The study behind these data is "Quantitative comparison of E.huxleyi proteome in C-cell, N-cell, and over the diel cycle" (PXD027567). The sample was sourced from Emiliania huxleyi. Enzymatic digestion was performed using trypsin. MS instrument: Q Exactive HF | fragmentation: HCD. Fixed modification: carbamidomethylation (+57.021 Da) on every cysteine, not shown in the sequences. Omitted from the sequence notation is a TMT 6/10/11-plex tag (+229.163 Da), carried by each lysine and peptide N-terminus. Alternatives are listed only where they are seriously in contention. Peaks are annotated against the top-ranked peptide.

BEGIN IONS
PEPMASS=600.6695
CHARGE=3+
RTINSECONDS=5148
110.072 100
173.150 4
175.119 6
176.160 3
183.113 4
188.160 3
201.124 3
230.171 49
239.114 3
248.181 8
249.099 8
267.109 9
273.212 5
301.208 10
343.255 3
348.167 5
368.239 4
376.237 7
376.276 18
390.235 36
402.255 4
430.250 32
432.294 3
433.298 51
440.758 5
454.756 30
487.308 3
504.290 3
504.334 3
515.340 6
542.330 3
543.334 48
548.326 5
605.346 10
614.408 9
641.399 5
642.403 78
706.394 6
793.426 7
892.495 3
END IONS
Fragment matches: {"376.276": "y1", "433.298": "y2", "548.326": "y3", "605.346": "y4", "706.394": "y5", "793.426": "y6", "892.495": "y7", "301.208": "b1", "430.250": "b2", "543.334": "b3", "642.403": "b4", "390.235": "b5^2+", "454.756": "b6^2+", "504.290": "b7^2+", "273.212": "a1", "402.255": "a2", "515.340": "a3", "614.408": "a4", "239.114": "internal HE-28", "249.099": "internal HE-18", "267.109": "internal HE", "110.072": "imm(H)", "230.171": "whole tag"}
Likeliest peptide: AELVHEVSTGDGK (confidence 99%)
Mass error: +2.0 ppm
Backbone bonds with an ion: 12 of 12
Order not shown by the fragments: none